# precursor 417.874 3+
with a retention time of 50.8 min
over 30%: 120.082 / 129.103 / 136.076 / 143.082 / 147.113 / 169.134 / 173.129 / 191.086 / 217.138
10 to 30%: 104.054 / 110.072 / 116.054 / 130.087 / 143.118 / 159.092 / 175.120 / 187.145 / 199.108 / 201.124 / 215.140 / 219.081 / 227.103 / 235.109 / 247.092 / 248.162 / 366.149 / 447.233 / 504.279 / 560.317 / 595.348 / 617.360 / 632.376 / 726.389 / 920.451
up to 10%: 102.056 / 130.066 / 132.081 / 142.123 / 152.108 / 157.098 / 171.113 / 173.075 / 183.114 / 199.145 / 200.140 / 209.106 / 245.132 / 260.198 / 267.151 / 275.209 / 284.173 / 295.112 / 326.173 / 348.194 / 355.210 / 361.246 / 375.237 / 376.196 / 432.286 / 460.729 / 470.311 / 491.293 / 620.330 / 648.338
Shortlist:
#1 SMLGGWESEKK (very high)
Modifications: none
Chemical formula: C54H86N14O18S
Calculated mass: 1250.5965 Da
Share of listed intensity explained: 21%
Taxon: Candida albicans
Observed mass: 1250.600 Da
Order not fixed by the main ion series: S1-M2, G4-W6, E7-E9
Assigned peaks: 102.056 imm E | 104.054 imm M | 129.103 y1-18 | 130.087 y1-17 | 147.113 y1 | 159.092 imm W | 191.086 a2 | 219.081 b2 | 275.209 y2 | 460.729 y8^2 | 620.330 y5 | 920.451 y8

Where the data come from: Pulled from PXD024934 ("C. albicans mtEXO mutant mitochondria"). Taxonomy: Candida albicans. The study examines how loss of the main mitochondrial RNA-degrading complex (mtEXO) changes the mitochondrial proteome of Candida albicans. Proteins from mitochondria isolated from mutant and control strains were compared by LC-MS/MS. Sample conditions: material: isolated mitochondria; extract: FASP trypsin digest. Digestion protease: trypsin. Precursors were fragmented using HCD; instrument: LTQ Orbitrap Elite.